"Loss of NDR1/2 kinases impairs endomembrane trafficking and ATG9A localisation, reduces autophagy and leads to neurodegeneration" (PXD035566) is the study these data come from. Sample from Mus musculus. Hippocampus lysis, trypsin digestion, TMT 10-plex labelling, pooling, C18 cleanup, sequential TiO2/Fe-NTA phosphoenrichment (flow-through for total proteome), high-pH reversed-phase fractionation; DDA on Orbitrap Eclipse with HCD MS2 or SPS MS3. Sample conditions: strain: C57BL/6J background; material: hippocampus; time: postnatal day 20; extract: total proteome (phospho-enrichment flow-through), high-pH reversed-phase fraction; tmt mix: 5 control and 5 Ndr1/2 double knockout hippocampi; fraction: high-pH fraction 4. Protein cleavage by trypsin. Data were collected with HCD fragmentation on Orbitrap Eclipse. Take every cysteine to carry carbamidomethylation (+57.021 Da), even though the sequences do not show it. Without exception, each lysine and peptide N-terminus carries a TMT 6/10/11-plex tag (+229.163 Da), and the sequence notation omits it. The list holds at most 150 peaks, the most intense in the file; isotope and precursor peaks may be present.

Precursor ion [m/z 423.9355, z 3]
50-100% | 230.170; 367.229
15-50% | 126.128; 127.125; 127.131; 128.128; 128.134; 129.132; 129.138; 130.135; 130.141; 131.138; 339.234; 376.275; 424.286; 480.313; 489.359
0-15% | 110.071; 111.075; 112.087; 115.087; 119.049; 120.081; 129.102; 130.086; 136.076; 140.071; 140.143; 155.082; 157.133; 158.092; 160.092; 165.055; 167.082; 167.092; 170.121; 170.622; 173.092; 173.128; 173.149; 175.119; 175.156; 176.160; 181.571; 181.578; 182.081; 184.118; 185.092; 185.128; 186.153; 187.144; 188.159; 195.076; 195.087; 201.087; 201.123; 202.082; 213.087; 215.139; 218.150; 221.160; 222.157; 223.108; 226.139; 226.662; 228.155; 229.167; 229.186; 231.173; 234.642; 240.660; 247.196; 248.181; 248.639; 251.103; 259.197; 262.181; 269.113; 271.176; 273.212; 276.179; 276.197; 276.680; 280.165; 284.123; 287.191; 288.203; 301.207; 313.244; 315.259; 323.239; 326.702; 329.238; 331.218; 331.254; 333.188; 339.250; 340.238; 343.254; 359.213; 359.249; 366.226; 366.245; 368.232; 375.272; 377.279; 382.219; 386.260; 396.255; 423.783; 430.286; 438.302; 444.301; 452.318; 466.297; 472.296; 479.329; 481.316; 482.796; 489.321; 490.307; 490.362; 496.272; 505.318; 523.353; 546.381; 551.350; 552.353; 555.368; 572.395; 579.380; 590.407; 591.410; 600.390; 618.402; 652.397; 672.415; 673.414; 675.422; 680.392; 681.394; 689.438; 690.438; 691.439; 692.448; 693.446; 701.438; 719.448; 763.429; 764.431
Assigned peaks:
- 376.275: y1
- 489.359: y2
- 590.407: y3
- 719.448: y4
- 367.229: b1
- 184.118: b1^2+
- 480.313: b2
- 240.660: b2^2+
- 551.350: b3
- 276.179: b3^2+
- 680.392: b4
- 359.249: y1-NH3
- 572.395: y3-H2O
- 287.191: y3-NH3^2+
- 701.438: y4-H2O
- 763.429: b5-H2O
- 382.219: b5-H2O^2+
- 339.234: a1
- 452.318: a2
- 523.353: a3
- 652.397: a4
- 157.133: int. LA-CO
- 173.092: int. AE-CO
- 185.128: int. LA
- 187.144: int. TL-CO
- 201.087: int. AE
- 215.139: int. TL
- 110.071: immonium H
- 230.170: intact tag
- 126.128: reporter
- 127.125: reporter
- 127.131: reporter
- 128.128: reporter
- 128.134: reporter
- 129.132: reporter
- 129.138: reporter
- 130.135: reporter
- 130.141: reporter
- 131.138: reporter
- 111.075: immonium H isotope
- 231.173: intact tag isotope
- 276.680: b3^2+ isotope
- 340.238: a1 isotope
- 368.232: b1 isotope
- 377.279: y1 isotope
- 481.316: b2 isotope
- 490.362: y2 isotope
- 552.353: b3 isotope
- 591.410: y3 isotope
- 681.394: b4 isotope
- 764.431: b5-H2O isotope
First choice: HLAETLK - fairly confident
Mods: only the fixed ones; Chemical formula: C52[13C]8H102N12[15N]2O15; Precursor error: -0.9 ppm; Cleavages seen: 6 of 6; Protein: Prospero homeobox protein 1 (Prox1, P48437); Location: 347-353